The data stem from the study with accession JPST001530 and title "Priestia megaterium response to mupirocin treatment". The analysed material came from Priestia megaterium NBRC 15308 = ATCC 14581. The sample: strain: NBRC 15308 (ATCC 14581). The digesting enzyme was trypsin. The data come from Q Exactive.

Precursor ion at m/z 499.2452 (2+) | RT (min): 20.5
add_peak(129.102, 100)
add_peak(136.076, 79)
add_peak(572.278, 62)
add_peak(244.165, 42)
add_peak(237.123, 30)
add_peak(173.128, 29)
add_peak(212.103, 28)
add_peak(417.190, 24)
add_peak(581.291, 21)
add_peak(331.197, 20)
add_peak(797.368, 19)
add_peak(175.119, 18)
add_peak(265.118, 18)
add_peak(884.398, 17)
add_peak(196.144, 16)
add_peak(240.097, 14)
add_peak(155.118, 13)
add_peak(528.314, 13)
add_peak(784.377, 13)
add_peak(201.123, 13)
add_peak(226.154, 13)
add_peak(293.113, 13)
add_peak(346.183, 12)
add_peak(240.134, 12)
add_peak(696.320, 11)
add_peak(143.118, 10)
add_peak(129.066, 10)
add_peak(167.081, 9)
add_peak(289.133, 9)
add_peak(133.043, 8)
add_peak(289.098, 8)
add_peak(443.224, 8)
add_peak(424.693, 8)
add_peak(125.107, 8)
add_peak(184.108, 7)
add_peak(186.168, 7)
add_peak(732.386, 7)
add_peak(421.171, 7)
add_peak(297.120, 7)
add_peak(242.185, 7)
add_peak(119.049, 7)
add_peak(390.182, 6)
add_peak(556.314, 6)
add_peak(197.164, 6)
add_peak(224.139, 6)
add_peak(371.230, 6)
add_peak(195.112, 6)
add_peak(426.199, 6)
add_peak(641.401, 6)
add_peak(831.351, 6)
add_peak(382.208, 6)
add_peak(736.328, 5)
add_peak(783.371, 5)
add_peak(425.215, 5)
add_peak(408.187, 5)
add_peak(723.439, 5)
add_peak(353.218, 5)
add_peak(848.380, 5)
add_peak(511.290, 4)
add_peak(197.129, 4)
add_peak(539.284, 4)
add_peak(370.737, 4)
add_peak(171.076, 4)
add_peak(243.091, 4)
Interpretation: LSTDSYSPK (confidence 0.99)
PTMs: none; Calculated mass: 996.4764 Da; Precursor error: -0.5 ppm; Intensity explained: 41%; Cleavages seen: 6 of 8; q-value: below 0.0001; From protein: CamS sex pheromone cAM373 family protein (BG04_2580, A0A0B6ADF1); Protein's organism: Priestia megaterium; Measured neutral mass: 996.476 Da
Assigned peaks: y2 244.17 | y3 331.20 | y5 581.29 | y6 696.32 | y7 797.37 | y8 884.40 | b2 201.12 | y1-H2O 129.10 | y2-H2O 226.15 | y7-H2O 2+ 390.18 | a2 173.13 | imm. Y 136.08